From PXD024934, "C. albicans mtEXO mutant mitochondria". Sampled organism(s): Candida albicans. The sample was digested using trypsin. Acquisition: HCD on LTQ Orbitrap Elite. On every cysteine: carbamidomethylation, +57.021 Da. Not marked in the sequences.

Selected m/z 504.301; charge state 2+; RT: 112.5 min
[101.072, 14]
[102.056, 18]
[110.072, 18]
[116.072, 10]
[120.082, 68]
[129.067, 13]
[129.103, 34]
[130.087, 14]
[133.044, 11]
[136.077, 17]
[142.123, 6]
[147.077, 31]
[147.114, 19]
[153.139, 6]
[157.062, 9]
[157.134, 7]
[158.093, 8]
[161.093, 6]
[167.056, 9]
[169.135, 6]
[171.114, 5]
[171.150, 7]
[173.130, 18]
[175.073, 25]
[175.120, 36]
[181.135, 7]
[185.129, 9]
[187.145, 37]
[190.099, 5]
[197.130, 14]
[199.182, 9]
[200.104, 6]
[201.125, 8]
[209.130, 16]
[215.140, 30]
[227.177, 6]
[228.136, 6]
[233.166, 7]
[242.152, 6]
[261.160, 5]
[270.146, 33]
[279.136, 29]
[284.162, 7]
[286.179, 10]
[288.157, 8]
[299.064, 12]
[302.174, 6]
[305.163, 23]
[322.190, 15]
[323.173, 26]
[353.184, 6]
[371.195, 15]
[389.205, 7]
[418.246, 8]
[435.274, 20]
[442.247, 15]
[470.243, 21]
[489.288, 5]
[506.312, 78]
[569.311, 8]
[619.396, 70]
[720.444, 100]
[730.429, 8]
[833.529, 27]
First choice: SSLTLALFR (50%) / SSITLALFR (50%)
I/L variants: identical fragment masses.
Interpreted peaks (top candidate): Imm-F at 120.08, a2 at 147.08, b2-H2O at 157.06, int LA-CO at 157.13, y1-NH3 at 158.09, int SL-CO at 173.13, b2 at 175.07, y1 at 175.12, int LA at 185.13, int LT-CO at 187.15, int LT-H2O at 197.13, int SL at 201.13, int LT at 215.14, int LF-CO at 233.17, int LF at 261.16, b3-H2O at 270.15, int SLT-H2O at 284.16, int TLA at 286.18, b3 at 288.16, int SLT at 302.17, y2-NH3 at 305.16, y2 at 322.19, b4-H2O at 371.20, b4 at 389.21, y3-NH3 at 418.25, y3 at 435.27, y4-NH3 at 489.29, y4 at 506.31, y5 at 619.40, y6 at 720.44, y7 at 833.53